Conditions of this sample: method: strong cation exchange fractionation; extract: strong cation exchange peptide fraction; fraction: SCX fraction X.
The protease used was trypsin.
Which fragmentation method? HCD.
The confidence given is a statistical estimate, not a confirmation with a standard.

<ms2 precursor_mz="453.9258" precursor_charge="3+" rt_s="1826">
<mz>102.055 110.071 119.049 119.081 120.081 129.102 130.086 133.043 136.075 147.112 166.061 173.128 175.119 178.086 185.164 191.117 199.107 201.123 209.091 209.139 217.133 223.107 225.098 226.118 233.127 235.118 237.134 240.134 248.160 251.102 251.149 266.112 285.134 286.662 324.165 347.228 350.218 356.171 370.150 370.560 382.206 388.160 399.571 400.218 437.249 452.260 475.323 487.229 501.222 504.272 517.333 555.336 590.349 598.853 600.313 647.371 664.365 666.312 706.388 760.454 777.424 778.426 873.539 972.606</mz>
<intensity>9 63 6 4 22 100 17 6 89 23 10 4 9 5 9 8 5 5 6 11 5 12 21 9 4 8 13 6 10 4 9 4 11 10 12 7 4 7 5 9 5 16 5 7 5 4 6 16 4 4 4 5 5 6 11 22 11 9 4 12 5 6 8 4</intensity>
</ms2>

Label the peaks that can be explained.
[(129.102, "y1-H2O"), (136.075, "immonium Y"), (110.071, "immonium H"), (147.112, "y1"), (647.371, "y6"), (225.098, "int. SH"), (130.086, "y1-NH3"), (487.229, "b4"), (388.160, "b3"), (237.134, "int. HV"), (760.454, "y7"), (223.107, "a2"), (324.165, "int. SHV"), (209.139, "int. HV-CO"), (600.313, "b5"), (248.160, "y2"), (370.560, "y10³⁺"), (873.539, "y8"), (347.228, "y3"), (400.218, "int. GDKV"), (598.853, "y11²⁺"), (475.323, "y4"), (370.150, "b3-H2O"), (437.249, "int. SHVI"), (201.123, "int. VT"), (555.336, "y10²⁺"), (590.349, "y5"), (399.571, "y11³⁺"), (173.128, "int. VT-CO"), (972.606, "y9"), (251.102, "b2"), (350.218, "int. HVI")]

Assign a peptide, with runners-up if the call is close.
- YSHVILGDKVTK | 0.99